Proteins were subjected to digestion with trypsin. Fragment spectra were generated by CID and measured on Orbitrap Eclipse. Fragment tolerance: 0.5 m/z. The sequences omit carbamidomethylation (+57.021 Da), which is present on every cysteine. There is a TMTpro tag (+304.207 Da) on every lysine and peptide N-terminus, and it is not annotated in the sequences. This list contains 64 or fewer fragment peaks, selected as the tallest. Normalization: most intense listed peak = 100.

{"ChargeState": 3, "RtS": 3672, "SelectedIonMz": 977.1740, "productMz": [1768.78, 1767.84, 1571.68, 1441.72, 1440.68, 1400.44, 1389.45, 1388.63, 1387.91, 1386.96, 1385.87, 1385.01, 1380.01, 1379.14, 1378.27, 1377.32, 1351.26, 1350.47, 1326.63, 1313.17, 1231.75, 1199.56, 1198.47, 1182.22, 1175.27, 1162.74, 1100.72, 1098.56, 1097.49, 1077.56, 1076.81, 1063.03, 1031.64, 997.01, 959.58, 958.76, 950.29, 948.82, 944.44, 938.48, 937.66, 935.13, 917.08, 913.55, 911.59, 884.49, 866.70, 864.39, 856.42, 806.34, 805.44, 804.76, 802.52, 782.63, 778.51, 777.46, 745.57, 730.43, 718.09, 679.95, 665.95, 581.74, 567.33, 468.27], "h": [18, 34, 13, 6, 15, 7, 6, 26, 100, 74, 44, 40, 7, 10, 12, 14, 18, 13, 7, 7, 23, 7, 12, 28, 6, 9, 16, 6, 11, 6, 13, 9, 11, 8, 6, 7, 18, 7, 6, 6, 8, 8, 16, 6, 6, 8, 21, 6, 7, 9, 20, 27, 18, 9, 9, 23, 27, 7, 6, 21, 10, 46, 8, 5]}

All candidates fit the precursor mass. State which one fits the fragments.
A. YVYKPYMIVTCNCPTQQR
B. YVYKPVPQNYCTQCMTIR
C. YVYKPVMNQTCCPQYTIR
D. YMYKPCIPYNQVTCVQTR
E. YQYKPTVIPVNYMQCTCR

C, peptide YVYKPVMNQTCCPQYTIR. How many b and y ions does each candidate match? 14 for A, 13 for B, 25 for C, 4 for D and 5 for E.

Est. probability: 0.99
Assigned peaks:
777.46	y6
937.66	y7
1097.49	y8
1198.47	y9
1326.63	y10
1440.68	y11
1571.68	y12
1767.84	y14
884.49	y14^2
1100.72	y15^2
1182.22	y16^2
468.27	b1
567.33	b2
730.43	b3
1162.74	b4
581.74	b4^2
679.95	b6^2
745.57	b7^2
802.52	b8^2
866.70	b9^2
917.08	b10^2
997.01	b11^2
1231.75	y17^2 or a5
778.51	y6 iso1
938.48	y7 iso1
1098.56	y8 iso1
1199.56	y9 iso1
1441.72	y11 iso1
1768.78	y14 iso1